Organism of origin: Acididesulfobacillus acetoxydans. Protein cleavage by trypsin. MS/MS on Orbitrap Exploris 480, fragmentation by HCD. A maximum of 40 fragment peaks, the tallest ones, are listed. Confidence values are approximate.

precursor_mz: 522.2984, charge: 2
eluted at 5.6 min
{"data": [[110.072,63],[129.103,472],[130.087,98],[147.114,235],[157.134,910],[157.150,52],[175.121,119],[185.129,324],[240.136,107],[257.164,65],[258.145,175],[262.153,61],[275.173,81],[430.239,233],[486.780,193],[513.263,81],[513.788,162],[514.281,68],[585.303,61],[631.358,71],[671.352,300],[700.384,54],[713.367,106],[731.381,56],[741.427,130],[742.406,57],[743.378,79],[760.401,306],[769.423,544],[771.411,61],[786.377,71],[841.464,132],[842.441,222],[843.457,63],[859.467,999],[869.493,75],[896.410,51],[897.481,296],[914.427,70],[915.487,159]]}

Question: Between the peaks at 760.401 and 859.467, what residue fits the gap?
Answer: The step is 99.066; valine (V) has residue mass 99.068 and matches it.

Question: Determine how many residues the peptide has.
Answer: It has 9 residues.

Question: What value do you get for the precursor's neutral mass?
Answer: Neutral mass = 2 × (m/z − 1.00728) = 1042.582 Da.

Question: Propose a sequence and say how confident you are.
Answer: AIVERAEQK (prob. 99%)

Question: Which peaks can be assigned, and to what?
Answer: 147.114 [y(1)] | 275.173 [y(2)] | 631.358 [y(5)] | 760.401 [y(6)] | 859.467 [y(7)] | 430.239 [y(7) 2+] | 486.780 [y(8) 2+] | 185.129 [b(2)] | 769.423 [b(7)] | 897.481 [b(8)] | 129.103 [y(1)-H2O] | 130.087 [y(1)-NH3] | 257.164 [y(2)-H2O] | 258.145 [y(2)-NH3] | 743.378 [y(6)-NH3] | 841.464 [y(7)-H2O] | 842.441 [y(7)-NH3] | 157.134 [a(2)] | 741.427 [a(7)] | 869.493 [a(8)] | 513.788 [precursor-NH3 2+]

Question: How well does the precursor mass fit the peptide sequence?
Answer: By calculation the m/z is 522.2958, which means an error of +4.9 ppm.

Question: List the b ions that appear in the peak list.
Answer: b2, b7 and b8.